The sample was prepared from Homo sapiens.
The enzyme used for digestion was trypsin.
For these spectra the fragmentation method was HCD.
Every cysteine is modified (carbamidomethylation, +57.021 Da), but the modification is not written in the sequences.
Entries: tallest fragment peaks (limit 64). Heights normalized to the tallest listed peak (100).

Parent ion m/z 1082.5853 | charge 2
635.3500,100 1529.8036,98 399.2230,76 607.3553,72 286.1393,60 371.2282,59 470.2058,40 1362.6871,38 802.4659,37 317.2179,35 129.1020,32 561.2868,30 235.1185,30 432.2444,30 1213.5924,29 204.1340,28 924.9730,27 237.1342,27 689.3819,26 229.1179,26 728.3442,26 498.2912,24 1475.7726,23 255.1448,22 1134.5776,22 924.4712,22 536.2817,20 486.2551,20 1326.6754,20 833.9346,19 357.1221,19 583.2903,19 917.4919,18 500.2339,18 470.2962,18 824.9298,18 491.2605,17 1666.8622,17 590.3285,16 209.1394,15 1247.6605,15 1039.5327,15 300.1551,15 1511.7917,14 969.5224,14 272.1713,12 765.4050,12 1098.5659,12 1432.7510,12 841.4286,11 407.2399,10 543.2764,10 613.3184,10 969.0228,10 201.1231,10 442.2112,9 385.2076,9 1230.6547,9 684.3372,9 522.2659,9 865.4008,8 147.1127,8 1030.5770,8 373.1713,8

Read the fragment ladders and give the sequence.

With a charge of 2+, the precursor at m/z 1082.5853 amounts to 2163.156 Da as a neutral molecule.

y series read C-terminus first; origin at water plus a proton (19.018):
y1 147.1127: +128.0949 = K
y2 204.1340: +57.0213 = G
y3 317.2179: +113.0839 = L/I
y4 432.2444: +115.0265 = D
y5 561.2868: +129.0424 = E
y6 689.3819: +128.0951 = K
y7 802.4659: +113.0840 = L/I
y8 917.4919: +115.0260 = D
y9 1030.5770: +113.0851 = L/I
y11 1230.6547: +200.0777 = perhaps A + E (order unknown)
y13 1432.7510: +202.0963 = perhaps A + M, or T + T (order unknown)
y14 1529.8036: +97.0526 = P
y15 1666.8622: +137.0586 = H
From the final y ion to the full peptide (MH+): 497.30 = a gap of unknown composition

b series, N-terminal residue first, counted from a proton (1.007):
b2 229.1179: +228.1106 = perhaps D + L/I, or E + V, or M + P (order unknown)
b3 286.1393: +57.0214 = G
b4 399.2230: +113.0837 = L/I
b5 498.2912: +99.0682 = V
b6 635.3500: +137.0588 = H
b? 1134.5776: +499.2276 = a gap of unknown composition
b? 1247.6605: +113.0829 = L/I
b? 1362.6871: +115.0266 = D
b? 1475.7726: +113.0855 = L/I

The steps fix [228.1106]GLVHP[202.0963][200.0777]LDLKEDLGK, where a mass stands for residues that they leave open. L is written for L/I.

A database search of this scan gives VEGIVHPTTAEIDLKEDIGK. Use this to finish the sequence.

VE accounts for the 228.1106 gap (calc. 228.111).
TT accounts for the 202.0963 gap (calc. 202.095).
AE accounts for the 200.0777 gap (calc. 200.080).
Whole peptide: calculated 2163.142 Da, measured 2163.156.

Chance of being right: 0.99
Fragment annotation: {"147.1127": "y1", "204.1340": "y2", "317.2179": "y3", "432.2444": "y4", "561.2868": "y5", "689.3819": "y6", "802.4659": "y7", "917.4919": "y8", "1030.5770": "y9", "1230.6547": "y11", "1432.7510": "y13", "1529.8036": "y14", "765.4050": "y14²⁺", "1666.8622": "y15", "833.9346": "y15²⁺", "229.1179": "b2", "286.1393": "b3", "399.2230": "b4", "498.2912": "b5", "635.3500": "b6", "1134.5776": "b11", "1247.6605": "b12", "1362.6871": "b13", "1475.7726": "b14", "924.4712": "b17²⁺", "129.1020": "y1-H2O", "543.2764": "y5-H2O", "1511.7917": "y14-H2O", "824.9298": "y15-H2O²⁺", "201.1231": "a2", "371.2282": "a4", "470.2962": "a5", "607.3553": "a6", "209.1394": "internal-VH-CO", "235.1185": "internal-HP", "237.1342": "internal-VH", "300.1551": "internal-EGI", "373.1713": "internal-KED", "407.2399": "internal-GIVH", "486.2551": "internal-DLKE", "500.2339": "internal-PTTAE", "613.3184": "internal-PTTAEI", "924.9730": "b17²⁺ 13C"}